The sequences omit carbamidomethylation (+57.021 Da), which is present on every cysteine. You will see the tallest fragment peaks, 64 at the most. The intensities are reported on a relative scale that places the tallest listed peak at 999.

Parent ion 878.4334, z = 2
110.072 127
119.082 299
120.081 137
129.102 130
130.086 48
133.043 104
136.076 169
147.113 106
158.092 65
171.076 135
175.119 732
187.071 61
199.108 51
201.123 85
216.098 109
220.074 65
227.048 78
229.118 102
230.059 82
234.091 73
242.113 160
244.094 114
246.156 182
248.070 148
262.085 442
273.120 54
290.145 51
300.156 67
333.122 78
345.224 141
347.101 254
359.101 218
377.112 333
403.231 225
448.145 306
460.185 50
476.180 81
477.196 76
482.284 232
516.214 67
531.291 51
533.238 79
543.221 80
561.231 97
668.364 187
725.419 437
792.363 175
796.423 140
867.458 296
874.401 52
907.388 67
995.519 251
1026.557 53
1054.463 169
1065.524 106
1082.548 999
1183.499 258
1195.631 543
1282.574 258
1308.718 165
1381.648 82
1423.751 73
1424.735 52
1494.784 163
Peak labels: y1 at 175.119 | y2 at 246.156 | y3 at 345.224 | y4 at 482.284 | y5 at 668.364 | y6 at 796.423 | y7 at 867.458 | y8 at 995.519 | y9 at 1082.548 | y10 at 1195.631 | y11 at 1308.718 | y12 at 1423.751 | y13 at 1494.784 | b2 at 262.085 | b3 at 333.122 | b4 at 448.145 | b5 at 561.231 | y1-17 at 158.092 | y9-17 at 1065.524 | b5-18 at 543.221 | a2 at 234.091 | a5 at 533.238 | int AD at 187.071 | int LS at 201.123 | int SQ at 216.098 | int DL at 229.118 | int ADL at 300.156 | int CAD at 347.101 | int CADL at 460.185 | imm. H at 110.072 | imm. C(cam) at 133.043
Suggested sequence: TCADLLSQAQWHVAR (99%)
Monoisotopic mass: 1754.8522 Da
Mass error: +0.0 ppm
Intensity explained: 59%
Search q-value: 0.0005
Precursor neutral mass: 1754.852 Da

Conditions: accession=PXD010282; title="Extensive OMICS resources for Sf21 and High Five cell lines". Species listed for the study: Spodoptera frugiperda and Trichoplusia ni. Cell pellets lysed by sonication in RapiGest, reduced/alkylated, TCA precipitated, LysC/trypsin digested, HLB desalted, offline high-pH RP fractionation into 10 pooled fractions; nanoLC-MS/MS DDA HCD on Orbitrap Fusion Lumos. Recorded for this sample: strain: Sf21; material: cells; extract: tryptic peptides, high pH reversed-phase prefractionated; method: MaxQuant Andromeda peak list, HCD FTMS. The peptides come from proteins digested with trypsin. Note that fragments of known charge are reported as if singly charged.